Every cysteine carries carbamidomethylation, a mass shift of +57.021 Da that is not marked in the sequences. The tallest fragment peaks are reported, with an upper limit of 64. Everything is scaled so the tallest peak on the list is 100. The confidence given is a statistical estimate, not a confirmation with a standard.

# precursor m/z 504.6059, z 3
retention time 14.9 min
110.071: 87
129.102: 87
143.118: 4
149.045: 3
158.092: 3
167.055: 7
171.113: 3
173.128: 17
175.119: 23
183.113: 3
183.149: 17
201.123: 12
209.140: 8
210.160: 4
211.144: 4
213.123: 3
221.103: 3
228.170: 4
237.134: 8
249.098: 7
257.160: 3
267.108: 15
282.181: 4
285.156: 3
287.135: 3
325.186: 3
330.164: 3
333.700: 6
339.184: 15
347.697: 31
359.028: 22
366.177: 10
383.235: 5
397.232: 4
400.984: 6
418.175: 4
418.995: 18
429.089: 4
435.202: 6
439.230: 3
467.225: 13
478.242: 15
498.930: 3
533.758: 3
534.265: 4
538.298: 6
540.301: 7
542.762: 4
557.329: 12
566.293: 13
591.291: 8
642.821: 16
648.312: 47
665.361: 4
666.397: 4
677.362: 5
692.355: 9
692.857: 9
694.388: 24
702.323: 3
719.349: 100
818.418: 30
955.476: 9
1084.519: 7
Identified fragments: 175.119 (y1 +R) | 435.202 (y3 +ME) | 534.265 (y4 +V) | 591.291 (y5 +G) | 648.312 (y6 +G) | 719.349 (y7 +A) | 818.418 (y8 +V) | 955.476 (y9 +H) | 478.242 (y9^2) | 1084.519 (y10 +E) | 542.762 (y10^2) | 642.821 (y12^2 +TV) | 692.355 (y13^2 +V) | 228.170 (b2 +KV) | 557.329 (b5 +TVE) | 694.388 (b6 +H) | 347.697 (b6^2) | 397.232 (b7^2 +V) | 158.092 (y1-NH3) | 287.135 (y2-NH3) | 418.175 (y3-NH3) | 702.323 (y7-NH3) | 533.758 (y10-H2O^2) | 210.160 (b2-H2O) | 211.144 (b2-NH3) | 540.301 (b5-NH3) | 677.362 (b6-NH3) | 339.184 (b6-NH3^2) | 666.397 (a6) | 498.930 (precursor-NH3^3) | 143.118 (internal VA-CO) | 171.113 (internal VA) | 173.128 (internal VT-CO) | 183.113 (internal VT-H2O) | 201.123 (internal VT) | 209.140 (internal HV-CO) | 237.134 (internal HV) | 249.098 (internal EH-H2O) | 267.108 (internal EH) | 285.156 (internal VAGG) | 330.164 (internal TVE) | 366.177 (internal VEH) | 467.225 (internal TVEH) | 110.071 (immonium H) | 692.857 (y13^2 isotope)
Putative peptide: KVTVEHVAGGVMER (firm)
Modifications: none
Calculated monoisotopic mass: 1510.7926 Da
Precursor mass error: +2.2 ppm
Matched intensity: 74%
Cleavages seen: 11 of 13
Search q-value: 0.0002
Species: Roseburia intestinalis
Residues the ladder does not order: T3-V4, M12-E13

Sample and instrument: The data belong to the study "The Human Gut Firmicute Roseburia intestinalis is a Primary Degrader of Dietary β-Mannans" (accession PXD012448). The sample was prepared from Roseburia intestinalis L1-82. Sample conditions: strain: L1-82; genome: PRJNA30005; medium: YCFA with 0.5% acetylated galactoglucomannan; time: mid-exponential phase. Proteins were proteolysed with trypsin. Spectra were recorded on Q Exactive using HCD fragmentation.